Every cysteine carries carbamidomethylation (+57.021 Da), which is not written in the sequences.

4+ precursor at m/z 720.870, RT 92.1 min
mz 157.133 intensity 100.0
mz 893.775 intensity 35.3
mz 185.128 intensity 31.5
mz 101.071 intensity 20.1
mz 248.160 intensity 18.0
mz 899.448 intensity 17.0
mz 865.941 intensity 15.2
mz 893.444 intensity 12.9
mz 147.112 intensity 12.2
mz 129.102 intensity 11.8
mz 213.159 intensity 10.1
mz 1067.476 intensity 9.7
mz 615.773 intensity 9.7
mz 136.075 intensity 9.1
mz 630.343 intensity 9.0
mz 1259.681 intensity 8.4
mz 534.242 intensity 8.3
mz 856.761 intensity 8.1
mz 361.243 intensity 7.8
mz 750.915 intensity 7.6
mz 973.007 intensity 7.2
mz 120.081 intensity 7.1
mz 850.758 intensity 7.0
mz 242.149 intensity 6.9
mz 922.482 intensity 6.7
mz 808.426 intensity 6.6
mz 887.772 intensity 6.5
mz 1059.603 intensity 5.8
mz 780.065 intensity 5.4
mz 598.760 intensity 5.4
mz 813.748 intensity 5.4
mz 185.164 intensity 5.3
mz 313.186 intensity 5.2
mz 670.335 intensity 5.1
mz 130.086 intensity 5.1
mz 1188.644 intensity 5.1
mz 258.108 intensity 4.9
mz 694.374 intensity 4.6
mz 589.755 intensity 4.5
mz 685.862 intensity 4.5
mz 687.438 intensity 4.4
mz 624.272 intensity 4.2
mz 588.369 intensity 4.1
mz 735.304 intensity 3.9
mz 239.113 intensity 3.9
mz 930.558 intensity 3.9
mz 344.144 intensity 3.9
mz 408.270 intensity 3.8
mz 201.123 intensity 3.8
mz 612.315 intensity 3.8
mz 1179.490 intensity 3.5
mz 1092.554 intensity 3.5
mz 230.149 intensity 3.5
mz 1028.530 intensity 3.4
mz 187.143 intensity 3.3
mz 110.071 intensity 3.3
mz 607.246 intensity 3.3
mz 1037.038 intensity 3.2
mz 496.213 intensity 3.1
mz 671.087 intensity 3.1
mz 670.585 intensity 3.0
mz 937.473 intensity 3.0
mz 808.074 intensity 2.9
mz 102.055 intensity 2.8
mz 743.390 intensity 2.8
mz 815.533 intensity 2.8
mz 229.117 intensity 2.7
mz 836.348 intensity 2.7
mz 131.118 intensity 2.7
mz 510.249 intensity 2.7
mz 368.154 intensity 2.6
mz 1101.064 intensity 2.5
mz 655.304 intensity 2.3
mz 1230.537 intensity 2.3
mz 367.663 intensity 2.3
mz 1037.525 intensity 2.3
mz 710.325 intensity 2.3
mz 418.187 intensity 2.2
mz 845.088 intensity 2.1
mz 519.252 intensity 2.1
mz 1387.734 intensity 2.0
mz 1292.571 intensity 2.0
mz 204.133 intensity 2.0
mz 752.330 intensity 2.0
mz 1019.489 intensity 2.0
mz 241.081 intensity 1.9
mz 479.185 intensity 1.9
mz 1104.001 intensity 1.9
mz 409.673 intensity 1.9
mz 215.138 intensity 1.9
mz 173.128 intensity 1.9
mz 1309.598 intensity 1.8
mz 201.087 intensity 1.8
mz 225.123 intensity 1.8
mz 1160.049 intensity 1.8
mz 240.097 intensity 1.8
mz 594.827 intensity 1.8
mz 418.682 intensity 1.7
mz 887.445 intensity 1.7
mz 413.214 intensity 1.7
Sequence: ALQETHQQTLDDLQAEEDKVNILTK, near certain
Modifications: none; Molecular formula: C122H202N34O46; Explained intensity: 66%; Bonds covered: 22 of 24; Species: Homo sapiens; Precursor neutral mass: 2879.451 Da; Order not fixed by the main ion series: A1-L2, N21-I22
Peaks accounted for: 157.133 a2; 185.128 b2; 101.071 imm(Q); 248.160 y2; 899.448 y23^3; 865.941 y15^2; 147.112 y1; 129.102 y1-H2O; 630.343 y11^2; 1259.681 y11; 856.761 y22^3; 361.243 y3; 750.915 y13^2; 973.007 y17^2; 242.149 LQ internal; 922.482 y16^2; 808.426 y14^2; 1059.603 y9; 780.065 y20^3; 813.748 y21^3; 313.186 b3; 130.086 y1-NH3; 1188.644 y10; 258.108 QE internal; 694.374 y12^2; 685.862 y12-NH3^2; 687.438 y6; 588.369 y5; 239.113 TH internal; 930.558 y8; 344.144 LDD internal; 408.270 y7^2; 201.123 LD-CO internal; 1092.554 y19-NH3^2; 230.149 y2-H2O; 1028.530 y18-NH3^2; 187.143 TL-CO internal; 110.071 imm(H); 1037.038 y18^2; 496.213 QETH internal; 102.055 imm(E); 815.533 y7; 229.117 LD internal; 510.249 b9-H2O^2; 368.154 ETH internal; 1101.064 y19^2; 519.252 b9^2; 1387.734 y12; 1019.489 b9-H2O; 215.138 TL internal; 201.087 AE internal; 240.097 QE-H2O internal; 594.827 y10^2

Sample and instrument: In terms of species, the sample is from Homo sapiens. Conditions of this sample: method: strong cation exchange fractionation; extract: strong cation exchange peptide fraction; fraction: SCX fraction 4. Digestion of the proteins employed trypsin. These are HCD spectra.